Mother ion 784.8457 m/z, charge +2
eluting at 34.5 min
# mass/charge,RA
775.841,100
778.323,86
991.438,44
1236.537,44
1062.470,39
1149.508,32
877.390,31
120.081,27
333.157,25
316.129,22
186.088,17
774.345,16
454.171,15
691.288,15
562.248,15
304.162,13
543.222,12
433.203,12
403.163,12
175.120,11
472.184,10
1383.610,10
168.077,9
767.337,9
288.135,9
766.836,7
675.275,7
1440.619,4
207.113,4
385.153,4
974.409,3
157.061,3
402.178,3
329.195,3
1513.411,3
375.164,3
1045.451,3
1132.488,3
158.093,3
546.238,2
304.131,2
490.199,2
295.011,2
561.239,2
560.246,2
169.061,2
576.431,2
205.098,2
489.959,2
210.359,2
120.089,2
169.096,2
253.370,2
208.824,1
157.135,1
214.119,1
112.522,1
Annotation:
imm(F)	120.081
a2	158.093
b2-H2O	168.077
b2-NH3	169.061
y1	175.120
b2	186.088
internal GF	205.098
internal NV	214.119
y2	304.162
b3-NH3	316.129
b3	333.157
b4-H2O	402.178
b4-NH3	403.163
y3	433.203
b5-NH3	490.199
b6-H2O	560.246
b6-NH3	561.239
y4	562.248
b7-NH3	675.275
y5	691.288
b8-NH3	774.345
precursor-H2O++	775.841
y6	778.323
y7	877.390
y8-NH3	974.409
y8	991.438
y9-NH3	1045.451
y9	1062.470
y10-NH3	1132.488
y10	1149.508
y11	1236.537
y12	1383.610
y13	1440.619
Best candidate: QGFSSANVSEEEER
Match probability: 0.99
Formula: C63H97N19O28
Monoisotopic mass: 1567.6750 Da
Bonds covered: 13 of 13
Taxon: Homo sapiens
Observed mass: 1567.677 Da

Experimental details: Origin (species): Homo sapiens. Fragmentation was done with HCD.